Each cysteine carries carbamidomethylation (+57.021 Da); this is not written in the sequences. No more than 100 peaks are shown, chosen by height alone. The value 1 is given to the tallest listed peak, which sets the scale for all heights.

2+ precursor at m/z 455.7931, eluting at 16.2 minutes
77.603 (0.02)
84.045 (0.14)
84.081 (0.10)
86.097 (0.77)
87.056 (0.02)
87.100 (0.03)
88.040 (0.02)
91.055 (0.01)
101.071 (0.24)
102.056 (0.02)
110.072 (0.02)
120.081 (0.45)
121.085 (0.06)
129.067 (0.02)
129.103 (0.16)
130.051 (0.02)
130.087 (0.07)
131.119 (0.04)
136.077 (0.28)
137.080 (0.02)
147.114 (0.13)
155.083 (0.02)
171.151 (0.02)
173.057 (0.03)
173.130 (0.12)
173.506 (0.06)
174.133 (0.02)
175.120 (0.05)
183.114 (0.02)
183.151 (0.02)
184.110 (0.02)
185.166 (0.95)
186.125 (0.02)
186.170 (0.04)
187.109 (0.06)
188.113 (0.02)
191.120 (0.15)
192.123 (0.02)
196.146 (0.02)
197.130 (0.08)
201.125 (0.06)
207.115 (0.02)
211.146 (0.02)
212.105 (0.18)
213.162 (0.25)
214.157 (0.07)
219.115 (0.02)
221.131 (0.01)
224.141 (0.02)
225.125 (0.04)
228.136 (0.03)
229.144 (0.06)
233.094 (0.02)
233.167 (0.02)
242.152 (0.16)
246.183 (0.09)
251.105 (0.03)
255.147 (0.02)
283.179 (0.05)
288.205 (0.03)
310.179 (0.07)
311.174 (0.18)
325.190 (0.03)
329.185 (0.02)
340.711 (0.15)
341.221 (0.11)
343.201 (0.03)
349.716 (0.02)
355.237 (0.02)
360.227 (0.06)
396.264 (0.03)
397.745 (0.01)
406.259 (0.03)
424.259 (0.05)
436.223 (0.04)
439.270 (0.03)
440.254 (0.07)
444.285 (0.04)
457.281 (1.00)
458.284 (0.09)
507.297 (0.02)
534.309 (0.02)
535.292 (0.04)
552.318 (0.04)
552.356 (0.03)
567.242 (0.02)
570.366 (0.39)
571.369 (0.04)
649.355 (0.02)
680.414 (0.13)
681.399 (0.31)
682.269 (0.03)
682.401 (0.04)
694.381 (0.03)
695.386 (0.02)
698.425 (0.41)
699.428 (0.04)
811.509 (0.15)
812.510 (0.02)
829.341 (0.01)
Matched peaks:
84.05	Q-17 immonium
84.08	K-17 immonium
86.10	L/I immonium
87.06	N immonium
87.10	L/I immonium iso1
101.07	Q immonium
129.10	y1-18
130.09	y1-17
147.11	y1
183.15	internal LP-28
184.11	internal PN-28
185.17	a2
186.17	a2 iso1
211.15	internal LP
212.11	internal PN
213.16	b2
214.16	internal LQ-28
229.14	y4^2
242.15	internal LQ
246.18	y2
311.17	internal PNV
325.19	internal LPN
341.22	b3
343.20	y3-17
349.72	y6^2
355.24	internal LQL
360.23	y3
397.75	y7-17^2
406.26	y7^2
424.26	internal LPNV
439.27	y4-18
440.25	y4-17
570.37	y5
571.37	y5 iso1
681.40	y6-17
682.40	y6-17 iso1
698.43	y6
699.43	y6 iso1
811.51	y7
812.51	y7 iso1
Best match: VLQLPNVK [confident]
Modifications: none
Elemental formula: C42H75N11O11
Calculated monoisotopic mass: 909.5648 Da
Precursor mass error: +7.6 ppm
Intensity explained: 59%
Bonds covered: 7 of 7
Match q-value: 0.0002
Protein: Thiamine thiazole synthase (THI4, P32318)
Location: 156-163
Neutral mass: 909.572 Da
Stretches of unproven order: none

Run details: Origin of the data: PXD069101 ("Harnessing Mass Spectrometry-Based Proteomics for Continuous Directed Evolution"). Biological source: Saccharomyces cerevisiae. Yeast OrthoRep populations carrying the Arabidopsis methionine synthases AtMS1 or AtMS2 were continuously evolved under rising selenomethionine in methionine-free medium. Label-free untargeted proteomics compared evolved with unevolved (starter) populations of each enzyme to assess target enzyme abundance and host methionine metabolic adaptation. Protease: trypsin. Method used for fragmentation: HCD.